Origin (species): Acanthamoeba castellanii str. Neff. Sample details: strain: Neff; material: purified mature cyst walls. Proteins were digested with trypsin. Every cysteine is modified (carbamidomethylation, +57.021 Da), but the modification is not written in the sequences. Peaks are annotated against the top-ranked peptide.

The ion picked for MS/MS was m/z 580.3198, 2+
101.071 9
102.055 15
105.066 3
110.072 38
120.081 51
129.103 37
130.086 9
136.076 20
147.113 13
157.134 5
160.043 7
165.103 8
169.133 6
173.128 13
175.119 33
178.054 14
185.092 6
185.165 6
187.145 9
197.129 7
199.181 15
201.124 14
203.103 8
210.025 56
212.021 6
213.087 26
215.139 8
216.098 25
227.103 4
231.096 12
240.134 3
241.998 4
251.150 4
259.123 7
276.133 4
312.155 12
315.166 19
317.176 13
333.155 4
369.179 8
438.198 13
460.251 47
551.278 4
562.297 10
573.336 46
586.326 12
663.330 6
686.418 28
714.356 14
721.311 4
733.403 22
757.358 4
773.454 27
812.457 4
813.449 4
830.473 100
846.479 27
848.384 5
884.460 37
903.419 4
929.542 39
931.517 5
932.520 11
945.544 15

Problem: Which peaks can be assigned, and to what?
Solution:
* 175.119 = y1
* 460.251 = y4
* 573.336 = y5
* 686.418 = y6
* 773.454 = y7
* 830.473 = y8
* 929.542 = y9
* 231.096 = b2
* 812.457 = y8-H2O
* 813.449 = y8-NH3
* 213.087 = b2-H2O
* 312.155 = b3-H2O
* 369.179 = b4-H2O
* 102.055 = a1
* 203.103 = a2

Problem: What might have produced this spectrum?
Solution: ETVGSLLGVER
Certainty: 99%